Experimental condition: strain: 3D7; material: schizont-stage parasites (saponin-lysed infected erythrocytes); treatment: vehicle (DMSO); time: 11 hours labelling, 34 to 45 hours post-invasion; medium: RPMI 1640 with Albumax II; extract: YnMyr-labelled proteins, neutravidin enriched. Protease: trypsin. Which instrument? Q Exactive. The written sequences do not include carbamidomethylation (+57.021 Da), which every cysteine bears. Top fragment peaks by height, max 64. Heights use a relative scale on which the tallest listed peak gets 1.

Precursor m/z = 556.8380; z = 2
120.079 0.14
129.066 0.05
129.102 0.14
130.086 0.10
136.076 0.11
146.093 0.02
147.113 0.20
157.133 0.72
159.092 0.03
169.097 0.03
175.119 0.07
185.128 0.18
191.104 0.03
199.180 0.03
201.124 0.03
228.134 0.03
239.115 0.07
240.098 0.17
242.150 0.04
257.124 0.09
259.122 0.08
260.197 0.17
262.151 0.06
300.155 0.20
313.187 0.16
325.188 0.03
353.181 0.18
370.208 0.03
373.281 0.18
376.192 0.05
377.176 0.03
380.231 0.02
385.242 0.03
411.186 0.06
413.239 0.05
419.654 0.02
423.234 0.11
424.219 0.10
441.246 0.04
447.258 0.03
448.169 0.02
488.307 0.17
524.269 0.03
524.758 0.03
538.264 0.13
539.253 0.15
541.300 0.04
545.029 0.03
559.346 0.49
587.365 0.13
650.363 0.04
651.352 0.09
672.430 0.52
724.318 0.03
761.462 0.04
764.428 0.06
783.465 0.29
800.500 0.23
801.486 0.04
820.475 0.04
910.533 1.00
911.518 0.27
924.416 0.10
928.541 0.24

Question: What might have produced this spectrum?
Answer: AIQQLADIIK
Certainty: 0.99

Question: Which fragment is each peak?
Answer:
147.113: y1
260.197: y2
373.281: y3
488.307: y4
559.346: y5
672.430: y6
928.541: y8
185.128: b2
313.187: b3
441.246: b4
129.102: y1-H2O
130.086: y1-NH3
783.465: y7-NH3
910.533: y8-H2O
911.518: y8-NH3
423.234: b4-H2O
424.219: b4-NH3
157.133: a2
242.150: int. IQ
257.124: int. QQ
300.155: int. LAD
370.208: int. IQQ
413.239: int. LADI

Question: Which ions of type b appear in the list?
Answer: b2, b3 and b4.